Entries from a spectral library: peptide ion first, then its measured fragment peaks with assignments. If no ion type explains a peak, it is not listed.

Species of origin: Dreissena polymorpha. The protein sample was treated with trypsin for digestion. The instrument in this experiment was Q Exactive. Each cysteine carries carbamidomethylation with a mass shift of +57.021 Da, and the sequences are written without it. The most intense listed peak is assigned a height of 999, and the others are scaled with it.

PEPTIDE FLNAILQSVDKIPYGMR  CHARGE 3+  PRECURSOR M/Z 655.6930
136.075   100 (Imm-Y)
157.133   124 (int. AI-CO)
158.092   170 (y1-NH3)
175.119   174 (y1)
185.128   109 (int. AI)
186.087   279 (int. NA)
198.088   44 (int. QS-H2O)
199.180   103 (int. IL-CO)
216.098   55 (int. QS)
227.175   63 (int. IL)
228.134   106 (int. LN)
233.165   999 (a2)
242.150   214 (int. LQ)
244.129   60 (int. DK)
261.160   278 (b2)
299.171   538 (int. LNA)
311.172   58 (int. LQS-H2O)
329.181   56 (int. LQS)
363.179   71 (y3)
375.201   150 (b3)
412.254   83 (int. LNAI)
446.240   87 (b4)
526.248   74 (y4)
583.302   69 (y10^2+)
606.272   85 (y5-NH3)
623.297   990 (y5)
638.334   55 (y11-H2O^2+)
638.824   70 (y11-NH3^2+)
639.326   77 (y11-NH3^2+ isotope)
647.335   86 (y11^2+)
703.876   185 (y12^2+)
736.382   193 (y6)
760.417   98 (y13^2+)
795.933   70 (y14^2+)
852.960   118 (y15^2+)
864.477   380 (y7)
979.505   351 (y8)
1078.568   168 (y9)
1165.604   490 (y10)
1275.653   49 (y11-H2O)
1293.661   227 (y11)
1406.742   279 (y12)
Assignment confidence: 0.99

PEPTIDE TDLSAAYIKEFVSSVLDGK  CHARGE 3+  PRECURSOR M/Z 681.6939
147.113   86 (y1)
159.076   139 (int. SA)
173.055   79 (int. DG)
183.113   86 (int. LS-H2O)
186.124   106 (y2-H2O)
187.108   91 (y2-NH3)
189.087   493 (a2)
201.123   228 (int. LS)
204.134   686 (y2)
207.113   94 (int. AY-CO)
217.082   999 (b2)
229.119   67 (int. DL)
230.114   280 (int. SAA)
235.108   133 (int. AY)
242.186   115 (int. IK)
254.150   112 (int. LSA-H2O)
272.161   68 (int. LSA)
301.152   70 (y3-H2O)
306.144   207 (int. AAY)
312.155   80 (b3-H2O)
319.161   504 (y3)
330.164   122 (b3)
343.195   79 (int. LSAA)
393.177   233 (int. SAAY)
414.236   76 (y4-H2O)
432.246   407 (y4)
504.280   93 (int. KEFV)
531.317   144 (y5)
559.271   60 (b6)
604.831   132 (y11^2+)
605.330   139 (y11^2+ isotope)
618.349   210 (y6)
705.379   623 (y7)
778.426   120 (y14^2+)
804.449   276 (y8)
813.944   65 (y15^2+)
814.440   81 (y15^2+ isotope)
857.455   170 (y16^2+)
914.000   87 (y17^2+)
951.516   340 (y9)
1062.548   98 (y10-H2O)
1080.556   480 (y10)
1092.561   76 (b10)
1190.645   72 (y11-H2O)
1208.652   457 (y11)
1321.738   156 (y12)
1484.802   79 (y13)
Assignment confidence: 0.99